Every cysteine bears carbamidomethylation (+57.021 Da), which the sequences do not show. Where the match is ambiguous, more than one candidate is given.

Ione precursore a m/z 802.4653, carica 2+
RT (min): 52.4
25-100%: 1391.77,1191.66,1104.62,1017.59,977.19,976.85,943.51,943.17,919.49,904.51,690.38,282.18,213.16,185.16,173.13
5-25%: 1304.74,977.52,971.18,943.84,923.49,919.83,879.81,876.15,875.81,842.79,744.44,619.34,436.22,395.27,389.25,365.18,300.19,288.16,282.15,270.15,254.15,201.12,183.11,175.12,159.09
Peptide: LVSISSITLATETIR (very high)
Modifications: none; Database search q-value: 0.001; Species: Drosophila melanogaster; Neutral mass: 1602.916 Da; Specificity: one end was not made by the enzyme
Fragment annotation: 173.13 internal SI-CO, 175.12 y1, 183.11 internal SI-H2O, 185.16 a2, 201.12 internal SI, 213.16 b2, 270.15 internal SIS-H2O, 282.18 b3-H2O, 288.16 internal SIS, 300.19 b3, 389.25 y3, 395.27 b4-H2O, 619.34 y5, 690.38 y6, 904.51 y8, 1017.59 y9, 1104.62 y10, 1191.66 y11, 1304.74 y12, 1391.77 y13

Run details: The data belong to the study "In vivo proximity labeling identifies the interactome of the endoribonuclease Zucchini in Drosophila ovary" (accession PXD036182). This one is from Drosophila melanogaster. Enzyme used for proteolysis: trypsin. Spectra were acquired by HCD fragmentation; the instrument was Orbitrap Eclipse.